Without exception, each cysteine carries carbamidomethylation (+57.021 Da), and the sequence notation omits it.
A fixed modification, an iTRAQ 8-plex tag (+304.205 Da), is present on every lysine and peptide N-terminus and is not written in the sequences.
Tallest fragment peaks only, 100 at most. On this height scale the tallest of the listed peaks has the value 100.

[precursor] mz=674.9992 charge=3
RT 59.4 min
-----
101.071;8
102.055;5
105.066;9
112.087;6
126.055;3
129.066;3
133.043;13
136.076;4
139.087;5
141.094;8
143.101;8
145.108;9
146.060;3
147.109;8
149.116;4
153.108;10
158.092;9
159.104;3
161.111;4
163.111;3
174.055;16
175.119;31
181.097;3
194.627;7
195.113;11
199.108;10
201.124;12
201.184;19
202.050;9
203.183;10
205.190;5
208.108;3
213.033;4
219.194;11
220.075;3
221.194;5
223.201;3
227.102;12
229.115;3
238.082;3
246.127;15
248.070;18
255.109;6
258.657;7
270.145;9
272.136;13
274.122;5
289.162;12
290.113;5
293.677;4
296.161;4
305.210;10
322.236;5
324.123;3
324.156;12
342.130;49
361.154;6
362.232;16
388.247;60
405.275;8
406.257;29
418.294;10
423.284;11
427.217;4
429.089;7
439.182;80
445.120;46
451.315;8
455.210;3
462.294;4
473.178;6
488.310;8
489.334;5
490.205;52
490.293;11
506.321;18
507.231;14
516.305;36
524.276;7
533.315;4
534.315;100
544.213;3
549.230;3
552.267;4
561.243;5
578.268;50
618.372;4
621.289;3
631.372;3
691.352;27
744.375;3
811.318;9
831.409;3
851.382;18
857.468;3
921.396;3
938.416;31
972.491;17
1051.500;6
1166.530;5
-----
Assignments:
y1 +R	175.119
y2 +N	289.162
y3 +W[Dioxidation]	507.231
y4 +A	578.268
y5 +I	691.352
y6 +C	851.382
y7 +S	938.416
y8 +I	1051.500
y9 +D	1166.530
b1 +T	406.257
b2 +Q	534.315
b3 +P	631.372
b5 +PE	857.468
b6 +D	972.491
y1-NH3	158.092
y2-NH3	272.136
y3-NH3	490.205
y4-NH3	561.243
y7-NH3	921.396
b2-H2O	516.305
a2	506.321
internal PED-H2O	324.123
internal PPE	324.156
internal PED	342.130
internal ISC	361.154
internal PPED	439.182
internal PEDI	455.210
internal PPEDI	552.267
Imm-Q	101.071
Imm-E	102.055
Imm-R-NH3	112.087
Imm-C(cam)	133.043
tag ion	305.210
Potential peptides:
1) TQPPEDISCIAW[Dioxidation]NR | 0.90
PTMs: dioxidation on W12
Backbone bonds with an ion: 12 of 13
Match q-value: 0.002
Residues the ladder does not order: P4-E5

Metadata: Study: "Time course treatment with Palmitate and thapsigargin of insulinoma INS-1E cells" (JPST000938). Sample species: Rattus rattus. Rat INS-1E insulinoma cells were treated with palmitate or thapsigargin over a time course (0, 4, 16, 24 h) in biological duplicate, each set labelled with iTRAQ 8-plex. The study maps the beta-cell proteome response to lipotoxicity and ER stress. The peptides come from proteins digested with trypsin. MS/MS on LTQ Orbitrap Velos, fragmentation by HCD.